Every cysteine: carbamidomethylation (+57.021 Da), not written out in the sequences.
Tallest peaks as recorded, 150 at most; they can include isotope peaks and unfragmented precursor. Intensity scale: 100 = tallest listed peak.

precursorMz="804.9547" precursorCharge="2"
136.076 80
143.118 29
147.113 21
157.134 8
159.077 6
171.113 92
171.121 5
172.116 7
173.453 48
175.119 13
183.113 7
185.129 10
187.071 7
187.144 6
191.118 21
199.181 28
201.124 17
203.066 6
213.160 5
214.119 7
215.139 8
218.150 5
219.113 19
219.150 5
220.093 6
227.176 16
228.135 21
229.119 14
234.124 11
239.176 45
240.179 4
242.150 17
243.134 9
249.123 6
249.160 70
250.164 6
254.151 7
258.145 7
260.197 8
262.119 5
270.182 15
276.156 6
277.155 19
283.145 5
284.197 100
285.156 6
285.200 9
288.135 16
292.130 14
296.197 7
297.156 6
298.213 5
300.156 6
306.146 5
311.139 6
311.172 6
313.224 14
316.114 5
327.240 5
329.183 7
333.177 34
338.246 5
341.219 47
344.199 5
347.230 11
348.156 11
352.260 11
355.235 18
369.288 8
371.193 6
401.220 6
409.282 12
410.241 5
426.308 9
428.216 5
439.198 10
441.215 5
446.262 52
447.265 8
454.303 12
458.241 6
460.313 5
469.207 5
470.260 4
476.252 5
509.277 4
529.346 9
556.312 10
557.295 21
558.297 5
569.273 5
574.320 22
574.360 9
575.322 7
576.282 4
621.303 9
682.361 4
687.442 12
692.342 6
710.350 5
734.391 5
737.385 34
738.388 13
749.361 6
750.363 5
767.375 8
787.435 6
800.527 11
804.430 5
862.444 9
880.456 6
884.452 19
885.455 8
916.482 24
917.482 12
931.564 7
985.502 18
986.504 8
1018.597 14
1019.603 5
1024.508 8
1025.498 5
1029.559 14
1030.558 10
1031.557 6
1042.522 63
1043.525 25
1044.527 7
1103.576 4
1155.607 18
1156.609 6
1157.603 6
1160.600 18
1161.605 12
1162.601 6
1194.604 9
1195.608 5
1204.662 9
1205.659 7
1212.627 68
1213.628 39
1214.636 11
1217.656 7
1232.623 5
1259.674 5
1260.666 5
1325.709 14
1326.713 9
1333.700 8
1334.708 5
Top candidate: VAIIGLGTFYQLGEK - 0.99
Elemental formula: C76H121N17O21; Theoretical neutral mass: 1607.8923 Da; Error: +1.6 ppm; Explained intensity: 58%; Backbone bonds with an ion: 13 of 14; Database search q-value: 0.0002; Order not fixed by the main ion series: V1-A2
Peak annotations:
  147.113 y1
  276.156 y2
  333.177 y3
  446.262 y4
  574.320 y5
  737.385 y6
  884.452 y7
  985.502 y8
  1042.522 y9
  1155.607 y10
  1212.627 y11
  1325.709 y12
  171.113 b2
  284.197 b3
  454.303 b5
  258.145 y2-H2O
  556.312 y5-H2O
  557.295 y5-NH3
  1024.508 y9-H2O
  1025.498 y9-NH3
  143.118 a2
  426.308 a5
  157.134 internal AI-CO
  159.077 internal GT
  185.129 internal AI
  187.071 internal GE
  199.181 internal II-CO
  227.176 internal II
  228.135 internal GLG
  242.150 internal QL
  249.123 internal TF
  283.145 internal FY-CO
  288.135 internal GTF-H2O
  292.130 internal YQ
  298.213 internal AII
  300.156 internal LGE
  306.146 internal GTF
  311.139 internal FY
  329.183 internal GLGT
  341.219 internal IGLG
  355.235 internal AIIG
  428.216 internal QLGE
  439.198 internal FYQ
  469.207 internal GTFY
  136.076 imm(Y)
  172.116 b2 isotope
  285.200 b3 isotope
  447.265 y4 isotope
  558.297 y5-NH3 isotope
  575.322 y5 isotope
  738.388 y6 isotope
  885.455 y7 isotope
  986.504 y8 isotope
  1043.525 y9 isotope
  1044.527 y9 2nd isotope
  1156.609 y10 isotope
  1157.603 y10 2nd isotope
  1213.628 y11 isotope
  1214.636 y11 2nd isotope
  1326.713 y12 isotope

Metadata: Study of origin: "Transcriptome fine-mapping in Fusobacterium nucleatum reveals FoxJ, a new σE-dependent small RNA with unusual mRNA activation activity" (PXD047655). The sample material stems from Fusobacterium nucleatum subsp. nucleatum ATCC 23726. Sample details: strain: ATCC 23726; material: cells; genome: NZ_CP028109.1. Proteins were subjected to digestion with trypsin. MS2 spectra: HCD, acquired on Orbitrap Fusion.